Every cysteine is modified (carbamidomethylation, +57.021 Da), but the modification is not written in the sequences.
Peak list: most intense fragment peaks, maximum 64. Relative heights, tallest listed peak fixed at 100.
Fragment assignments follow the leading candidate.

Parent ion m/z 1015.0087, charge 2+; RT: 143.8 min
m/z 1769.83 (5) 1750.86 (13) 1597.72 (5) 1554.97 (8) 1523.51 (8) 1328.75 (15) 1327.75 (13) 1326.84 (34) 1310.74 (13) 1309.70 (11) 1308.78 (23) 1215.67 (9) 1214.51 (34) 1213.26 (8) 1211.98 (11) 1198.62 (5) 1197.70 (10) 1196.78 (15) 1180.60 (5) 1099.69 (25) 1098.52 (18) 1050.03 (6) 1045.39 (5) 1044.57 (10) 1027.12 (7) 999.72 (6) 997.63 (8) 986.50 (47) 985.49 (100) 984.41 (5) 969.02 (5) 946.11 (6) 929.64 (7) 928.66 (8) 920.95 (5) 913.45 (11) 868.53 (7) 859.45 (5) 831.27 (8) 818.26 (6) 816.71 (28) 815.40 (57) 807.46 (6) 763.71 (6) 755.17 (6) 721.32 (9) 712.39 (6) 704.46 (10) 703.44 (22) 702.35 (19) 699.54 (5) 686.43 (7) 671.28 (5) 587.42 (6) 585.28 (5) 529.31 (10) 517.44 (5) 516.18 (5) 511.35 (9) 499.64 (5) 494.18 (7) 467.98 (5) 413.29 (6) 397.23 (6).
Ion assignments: 985.49 is y9 | 815.40 is y7 | 986.50 is y9+i | 1214.51 is b12 | 1326.84 is y12 | 1308.78 is y12-H2O | 703.44 is b7 | 702.35 is y6 | 1098.52 is y10 | 1196.78 is b12-H2O | 1310.74 is b13-NH3 | 1211.98 is y11 | 913.45 is b9-H2O | 704.46 is b7+i | 1044.57 is b10 | 529.31 is b5-H2O | 1215.67 is b12+i | 928.66 is y8 | 686.43 is b7-NH3 | 818.26 is b8 | 587.42 is y5 | 1045.39 is b10+i
Candidates:
1) SEESNGVDLLGIIDEDVPK: probable
Chemical formula: C86H141N21O35
Precursor mass error: +6.4 ppm
Explained intensity: 59%
Backbone bonds with an ion: 8 of 18
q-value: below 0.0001
Protein match: Imidazole glycerol phosphate synthase subunit HisH (hisH, P58237)
Position in protein: 87-105

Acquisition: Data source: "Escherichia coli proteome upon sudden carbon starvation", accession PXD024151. Organism of origin: Escherichia coli. The sample: material: cells. Proteins were digested with trypsin. The measurements used LTQ Orbitrap Elite as the mass spectrometer and CID for fragmentation. Fragment tolerance: 0.5 m/z.